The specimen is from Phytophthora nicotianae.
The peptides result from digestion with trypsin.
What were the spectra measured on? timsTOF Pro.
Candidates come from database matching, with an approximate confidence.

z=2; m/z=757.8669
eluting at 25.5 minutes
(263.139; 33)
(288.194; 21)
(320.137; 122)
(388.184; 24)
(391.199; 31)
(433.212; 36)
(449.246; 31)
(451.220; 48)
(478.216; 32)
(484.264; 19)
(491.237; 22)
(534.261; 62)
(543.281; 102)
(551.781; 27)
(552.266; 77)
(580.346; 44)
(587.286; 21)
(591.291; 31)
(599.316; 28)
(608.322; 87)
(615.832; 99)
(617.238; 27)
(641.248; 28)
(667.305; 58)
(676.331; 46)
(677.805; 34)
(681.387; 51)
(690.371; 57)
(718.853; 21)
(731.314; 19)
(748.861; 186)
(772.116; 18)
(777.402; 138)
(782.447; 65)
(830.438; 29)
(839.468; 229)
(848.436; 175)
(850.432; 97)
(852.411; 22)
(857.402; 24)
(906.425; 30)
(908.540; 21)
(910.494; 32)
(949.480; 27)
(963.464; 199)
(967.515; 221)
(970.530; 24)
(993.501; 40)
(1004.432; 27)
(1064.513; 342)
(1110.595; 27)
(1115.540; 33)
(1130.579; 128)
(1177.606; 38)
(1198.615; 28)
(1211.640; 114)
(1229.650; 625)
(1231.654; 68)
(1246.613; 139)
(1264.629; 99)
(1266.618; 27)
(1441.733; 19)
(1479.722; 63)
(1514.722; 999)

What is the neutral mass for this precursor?
M = (m/z − 1.00728) × 2 = 1513.719 Da.

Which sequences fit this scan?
{"YSSLTDASVLDTDK": "99%"}

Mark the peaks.
433.212: b_4-18 | 451.220: b_4 | 478.216: y_4 | 534.261: b_5-18 | 552.266: b_5 | 591.291: y_5 | 667.305: b_6 | 676.331: y_13^2 | 690.371: y_6 | 748.861: parent-18^2 | 777.402: y_7 | 830.438: y_8-18 | 848.436: y_8 | 906.425: b_9-18 | 963.464: y_9 | 1064.513: y_10 | 1177.606: y_11 | 1246.613: y_12-18 | 1264.629: y_12 | 1514.722: parent

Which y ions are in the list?
y4, y5, y6, y7, y8, y9, y10, y11, y12 and y13.

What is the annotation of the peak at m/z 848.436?
Assignment for m/z 848.436: y_8, i.e. the last 8 residues (ASVLDTDK), charge 1+.